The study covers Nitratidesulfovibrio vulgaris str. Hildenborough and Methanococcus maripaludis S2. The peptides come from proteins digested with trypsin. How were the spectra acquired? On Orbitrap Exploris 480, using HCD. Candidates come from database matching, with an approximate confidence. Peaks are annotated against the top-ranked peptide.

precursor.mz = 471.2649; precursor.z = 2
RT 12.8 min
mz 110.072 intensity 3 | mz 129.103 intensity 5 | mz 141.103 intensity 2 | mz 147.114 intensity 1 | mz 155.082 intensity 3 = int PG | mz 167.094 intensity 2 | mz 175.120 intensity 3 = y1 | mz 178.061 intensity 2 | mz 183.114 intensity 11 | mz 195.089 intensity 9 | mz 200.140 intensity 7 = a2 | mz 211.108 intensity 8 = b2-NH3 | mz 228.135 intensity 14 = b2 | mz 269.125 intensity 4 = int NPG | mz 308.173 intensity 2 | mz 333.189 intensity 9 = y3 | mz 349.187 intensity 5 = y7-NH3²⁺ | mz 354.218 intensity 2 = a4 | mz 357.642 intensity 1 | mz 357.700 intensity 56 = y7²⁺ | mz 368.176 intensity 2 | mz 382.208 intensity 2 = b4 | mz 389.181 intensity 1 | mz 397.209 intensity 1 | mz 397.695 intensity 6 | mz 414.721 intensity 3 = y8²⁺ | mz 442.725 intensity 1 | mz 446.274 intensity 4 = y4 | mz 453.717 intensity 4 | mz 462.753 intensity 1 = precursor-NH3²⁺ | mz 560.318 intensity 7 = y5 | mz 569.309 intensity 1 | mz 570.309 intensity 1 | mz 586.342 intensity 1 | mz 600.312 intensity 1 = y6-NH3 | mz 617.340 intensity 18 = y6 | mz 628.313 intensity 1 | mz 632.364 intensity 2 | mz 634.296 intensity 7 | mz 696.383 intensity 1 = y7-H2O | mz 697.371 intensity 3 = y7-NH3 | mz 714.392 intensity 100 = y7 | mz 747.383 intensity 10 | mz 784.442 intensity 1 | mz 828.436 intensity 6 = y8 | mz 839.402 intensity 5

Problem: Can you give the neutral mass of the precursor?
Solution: 940.515 Da, found by subtracting 1.00728 from the m/z and multiplying the difference by 2.

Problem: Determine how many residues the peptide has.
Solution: Residues: 9.

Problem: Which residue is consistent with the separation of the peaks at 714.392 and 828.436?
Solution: The separation is 114.044, consistent with asparagine (N) at residue mass 114.043.

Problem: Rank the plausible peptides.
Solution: INPGNIGTR
Match confidence: 0.99
Close rivals: none

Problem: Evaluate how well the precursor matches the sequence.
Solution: The theoretical value, m/z 471.2618, yields a relative error of +6.6 ppm.